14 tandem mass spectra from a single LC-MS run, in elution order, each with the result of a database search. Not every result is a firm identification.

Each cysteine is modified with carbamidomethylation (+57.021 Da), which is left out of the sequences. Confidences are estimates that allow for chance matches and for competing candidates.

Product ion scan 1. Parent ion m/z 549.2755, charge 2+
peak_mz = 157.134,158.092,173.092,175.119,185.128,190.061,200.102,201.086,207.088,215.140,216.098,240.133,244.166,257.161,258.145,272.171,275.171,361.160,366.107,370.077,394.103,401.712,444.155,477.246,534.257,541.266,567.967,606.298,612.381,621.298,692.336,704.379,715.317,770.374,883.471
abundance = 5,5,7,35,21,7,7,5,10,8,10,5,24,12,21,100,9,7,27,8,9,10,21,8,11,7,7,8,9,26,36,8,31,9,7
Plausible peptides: unassigned

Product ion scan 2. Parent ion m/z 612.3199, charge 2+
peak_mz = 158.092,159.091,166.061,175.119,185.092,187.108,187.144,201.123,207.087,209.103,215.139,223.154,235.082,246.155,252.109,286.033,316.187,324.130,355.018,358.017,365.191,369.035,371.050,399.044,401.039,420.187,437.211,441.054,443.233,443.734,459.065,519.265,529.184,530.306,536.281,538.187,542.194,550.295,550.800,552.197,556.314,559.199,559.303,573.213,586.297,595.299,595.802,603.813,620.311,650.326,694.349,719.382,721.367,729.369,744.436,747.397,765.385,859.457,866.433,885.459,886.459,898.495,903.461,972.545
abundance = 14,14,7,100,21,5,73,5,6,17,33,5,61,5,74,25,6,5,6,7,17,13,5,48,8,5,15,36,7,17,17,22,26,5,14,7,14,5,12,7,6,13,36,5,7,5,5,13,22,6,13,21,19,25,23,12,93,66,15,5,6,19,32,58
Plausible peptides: unassigned
Seems to contain ions of: NHIDTLNGLAR [z=2] - y1 175.12, y2 246.16, b2 252.11, b3 365.19, y5 530.31, b6 694.35, y7 744.44, y9 972.55

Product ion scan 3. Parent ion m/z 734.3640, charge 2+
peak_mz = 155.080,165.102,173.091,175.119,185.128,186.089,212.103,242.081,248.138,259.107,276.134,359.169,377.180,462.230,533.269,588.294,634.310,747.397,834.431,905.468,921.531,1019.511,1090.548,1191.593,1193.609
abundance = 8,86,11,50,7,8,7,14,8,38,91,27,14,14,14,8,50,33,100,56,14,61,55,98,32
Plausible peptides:
* FQTANASLTASAER with an M+1 precursor [90%]
Annotated peaks:
- internal-TA-H2O, 155.08
- internal-TA, 173.09
- y1, 175.12
- internal-AN, 186.09
- a2, 248.14
- b2-NH3, 259.11
- b2, 276.13
- b3-H2O, 359.17
- b3, 377.18
- y4, 462.23
- y5, 533.27
- y6, 634.31
- y7, 747.40
- y8, 834.43
- y9, 905.47
- y10, 1019.51
- y11, 1090.55
- y12, 1191.59

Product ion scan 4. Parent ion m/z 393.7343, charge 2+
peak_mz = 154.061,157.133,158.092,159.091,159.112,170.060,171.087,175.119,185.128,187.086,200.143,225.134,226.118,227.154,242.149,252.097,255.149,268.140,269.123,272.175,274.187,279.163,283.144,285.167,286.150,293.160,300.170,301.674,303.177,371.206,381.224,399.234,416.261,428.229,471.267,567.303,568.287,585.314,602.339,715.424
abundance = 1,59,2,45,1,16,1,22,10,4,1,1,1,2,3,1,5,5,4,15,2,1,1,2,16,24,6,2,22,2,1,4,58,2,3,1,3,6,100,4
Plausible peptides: unknown

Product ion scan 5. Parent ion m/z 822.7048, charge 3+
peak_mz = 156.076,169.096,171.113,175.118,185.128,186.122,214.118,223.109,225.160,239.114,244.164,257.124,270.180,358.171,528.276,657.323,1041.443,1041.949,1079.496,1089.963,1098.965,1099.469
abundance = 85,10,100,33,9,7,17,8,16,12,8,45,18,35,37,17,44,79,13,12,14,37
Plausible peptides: not identified

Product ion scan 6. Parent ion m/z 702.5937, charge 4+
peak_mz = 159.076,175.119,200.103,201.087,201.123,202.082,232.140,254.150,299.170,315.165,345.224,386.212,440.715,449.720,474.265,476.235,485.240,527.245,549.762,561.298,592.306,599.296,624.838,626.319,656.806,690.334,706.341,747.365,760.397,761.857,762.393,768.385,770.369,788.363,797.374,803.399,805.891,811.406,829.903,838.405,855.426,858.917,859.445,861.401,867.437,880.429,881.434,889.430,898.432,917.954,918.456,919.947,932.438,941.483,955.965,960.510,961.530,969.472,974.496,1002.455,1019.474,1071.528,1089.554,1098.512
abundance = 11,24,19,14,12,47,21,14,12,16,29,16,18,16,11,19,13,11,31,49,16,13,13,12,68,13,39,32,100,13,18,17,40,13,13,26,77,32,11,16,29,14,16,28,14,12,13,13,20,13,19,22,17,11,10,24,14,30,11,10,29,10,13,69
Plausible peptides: none found
Seems to contain ions of: SNIETVPAGPFSGK [z=2] - b2 202.08, b3 315.17, y6 592.31, y8 760.40, y10 960.51, y11 1089.55

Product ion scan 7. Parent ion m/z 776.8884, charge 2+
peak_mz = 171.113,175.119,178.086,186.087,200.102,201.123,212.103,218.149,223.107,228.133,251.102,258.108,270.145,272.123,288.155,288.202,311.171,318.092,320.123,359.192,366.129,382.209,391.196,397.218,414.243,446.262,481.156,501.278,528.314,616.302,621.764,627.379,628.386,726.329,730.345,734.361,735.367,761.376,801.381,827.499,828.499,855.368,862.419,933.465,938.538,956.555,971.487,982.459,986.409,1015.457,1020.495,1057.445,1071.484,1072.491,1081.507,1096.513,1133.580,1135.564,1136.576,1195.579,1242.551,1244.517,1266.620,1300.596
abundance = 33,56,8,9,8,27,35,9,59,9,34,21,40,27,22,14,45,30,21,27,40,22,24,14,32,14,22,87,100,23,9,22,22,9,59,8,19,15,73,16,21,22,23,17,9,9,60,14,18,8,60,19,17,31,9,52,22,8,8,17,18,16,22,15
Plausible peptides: none found
Seems to contain ions of: STVAVTDATFDAEVK [z=2] - b3 288.16, b4 359.19, y4 446.26, y10 1096.51, y11 1195.58, y12 1266.62

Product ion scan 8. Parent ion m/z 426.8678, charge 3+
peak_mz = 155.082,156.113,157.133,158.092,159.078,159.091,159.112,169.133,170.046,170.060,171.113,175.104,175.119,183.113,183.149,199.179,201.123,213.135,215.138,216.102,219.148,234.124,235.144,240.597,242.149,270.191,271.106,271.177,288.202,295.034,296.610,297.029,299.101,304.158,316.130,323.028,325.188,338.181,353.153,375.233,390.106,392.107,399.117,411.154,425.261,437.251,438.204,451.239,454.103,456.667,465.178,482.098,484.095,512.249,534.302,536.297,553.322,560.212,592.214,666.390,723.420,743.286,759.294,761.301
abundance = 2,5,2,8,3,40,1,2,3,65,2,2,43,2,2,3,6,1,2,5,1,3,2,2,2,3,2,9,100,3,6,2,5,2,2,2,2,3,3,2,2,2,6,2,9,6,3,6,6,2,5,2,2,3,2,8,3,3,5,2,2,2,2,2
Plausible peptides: no peptide assigned

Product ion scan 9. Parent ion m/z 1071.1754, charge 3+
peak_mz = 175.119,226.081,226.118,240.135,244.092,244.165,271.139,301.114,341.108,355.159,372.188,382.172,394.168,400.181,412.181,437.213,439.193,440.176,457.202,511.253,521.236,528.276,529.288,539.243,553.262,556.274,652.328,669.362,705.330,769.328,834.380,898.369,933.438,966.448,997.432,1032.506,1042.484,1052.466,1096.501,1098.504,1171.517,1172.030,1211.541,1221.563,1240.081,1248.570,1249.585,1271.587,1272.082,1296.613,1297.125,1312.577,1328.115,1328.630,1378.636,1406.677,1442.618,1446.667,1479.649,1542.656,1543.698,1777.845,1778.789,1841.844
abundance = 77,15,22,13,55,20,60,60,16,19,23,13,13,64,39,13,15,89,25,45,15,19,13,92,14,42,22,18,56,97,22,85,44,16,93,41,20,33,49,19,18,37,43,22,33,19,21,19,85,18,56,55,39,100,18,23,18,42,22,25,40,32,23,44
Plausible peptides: no peptide assigned

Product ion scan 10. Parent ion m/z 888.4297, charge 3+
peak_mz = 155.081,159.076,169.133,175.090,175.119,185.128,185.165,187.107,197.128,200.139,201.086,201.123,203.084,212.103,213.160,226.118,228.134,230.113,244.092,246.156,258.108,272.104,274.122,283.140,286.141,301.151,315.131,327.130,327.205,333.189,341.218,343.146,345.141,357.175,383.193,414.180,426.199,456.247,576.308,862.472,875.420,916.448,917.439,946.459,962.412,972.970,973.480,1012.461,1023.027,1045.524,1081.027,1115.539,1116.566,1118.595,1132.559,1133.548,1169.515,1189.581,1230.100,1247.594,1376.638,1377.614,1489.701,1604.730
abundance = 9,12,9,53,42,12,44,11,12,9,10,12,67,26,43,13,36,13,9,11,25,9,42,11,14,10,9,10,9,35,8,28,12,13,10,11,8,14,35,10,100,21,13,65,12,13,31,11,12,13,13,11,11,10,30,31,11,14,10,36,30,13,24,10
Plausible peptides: no reliable match
Seems to contain ions of: MAASAADVINLDLEDSVAPSDKDSAR [z=3] - y1 175.12, b2 203.08, y2 246.16, b3 274.12, y3 333.19, y5 576.31, y8 875.42, y9 946.46, y10 1045.52, y11 1132.56, y12 1247.59, y13 1376.64, y15 1604.73

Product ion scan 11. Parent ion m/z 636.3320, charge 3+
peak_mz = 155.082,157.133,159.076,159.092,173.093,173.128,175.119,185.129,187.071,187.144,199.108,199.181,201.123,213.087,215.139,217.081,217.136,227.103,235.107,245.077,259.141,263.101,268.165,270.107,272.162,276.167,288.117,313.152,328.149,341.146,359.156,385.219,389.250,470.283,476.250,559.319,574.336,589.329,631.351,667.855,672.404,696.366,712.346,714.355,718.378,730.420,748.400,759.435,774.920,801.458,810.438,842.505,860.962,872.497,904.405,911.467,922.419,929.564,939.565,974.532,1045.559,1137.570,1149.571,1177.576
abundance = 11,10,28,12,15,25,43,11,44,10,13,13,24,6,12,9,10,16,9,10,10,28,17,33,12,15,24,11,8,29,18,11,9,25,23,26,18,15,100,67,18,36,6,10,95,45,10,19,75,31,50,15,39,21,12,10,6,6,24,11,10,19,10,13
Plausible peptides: unknown
Seems to contain ions of: SLAAYQLLASQGLLTAER [z=3] - y1 175.12, b2 201.12, b3 272.16, y4 476.25, y5 589.33, y7 759.44, y9 974.53, y10 1045.56

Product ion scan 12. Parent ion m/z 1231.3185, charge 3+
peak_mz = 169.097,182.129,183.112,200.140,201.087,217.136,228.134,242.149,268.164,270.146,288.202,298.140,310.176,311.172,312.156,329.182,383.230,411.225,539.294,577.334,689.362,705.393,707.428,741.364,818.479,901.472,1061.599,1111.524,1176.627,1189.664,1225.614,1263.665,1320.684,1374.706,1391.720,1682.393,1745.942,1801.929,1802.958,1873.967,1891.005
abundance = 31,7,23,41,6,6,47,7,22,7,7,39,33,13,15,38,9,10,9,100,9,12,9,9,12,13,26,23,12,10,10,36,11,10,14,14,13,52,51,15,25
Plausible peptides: no peptide assigned

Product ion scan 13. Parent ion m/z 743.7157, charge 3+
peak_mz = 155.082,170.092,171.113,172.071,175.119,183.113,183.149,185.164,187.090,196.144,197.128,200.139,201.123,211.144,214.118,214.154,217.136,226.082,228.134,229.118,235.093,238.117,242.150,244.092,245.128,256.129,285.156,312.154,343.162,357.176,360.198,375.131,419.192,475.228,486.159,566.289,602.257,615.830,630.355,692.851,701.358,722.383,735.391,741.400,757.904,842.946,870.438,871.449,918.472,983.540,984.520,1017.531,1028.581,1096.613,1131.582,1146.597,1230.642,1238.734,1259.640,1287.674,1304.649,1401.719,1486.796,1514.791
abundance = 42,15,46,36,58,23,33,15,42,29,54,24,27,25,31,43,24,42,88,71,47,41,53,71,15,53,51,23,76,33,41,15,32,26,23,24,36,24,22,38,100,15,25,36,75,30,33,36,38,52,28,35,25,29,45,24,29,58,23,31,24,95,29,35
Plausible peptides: not identified

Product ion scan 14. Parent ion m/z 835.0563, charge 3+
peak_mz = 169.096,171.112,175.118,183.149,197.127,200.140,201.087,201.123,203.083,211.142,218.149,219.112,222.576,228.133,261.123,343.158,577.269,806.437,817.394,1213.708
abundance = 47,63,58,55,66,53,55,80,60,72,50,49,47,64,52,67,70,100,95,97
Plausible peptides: no reliable match

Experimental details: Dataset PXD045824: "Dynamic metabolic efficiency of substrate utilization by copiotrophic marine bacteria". The study's record names Alteromonas macleodii and Ruegeria pomeroyi DSS-3. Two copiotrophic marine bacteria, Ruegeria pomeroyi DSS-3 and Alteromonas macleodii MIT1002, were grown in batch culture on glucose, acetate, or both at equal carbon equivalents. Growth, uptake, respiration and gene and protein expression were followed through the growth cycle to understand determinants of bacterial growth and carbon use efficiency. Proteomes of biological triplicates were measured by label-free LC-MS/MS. Cleavage enzyme: trypsin. Instrument used: Orbitrap Fusion.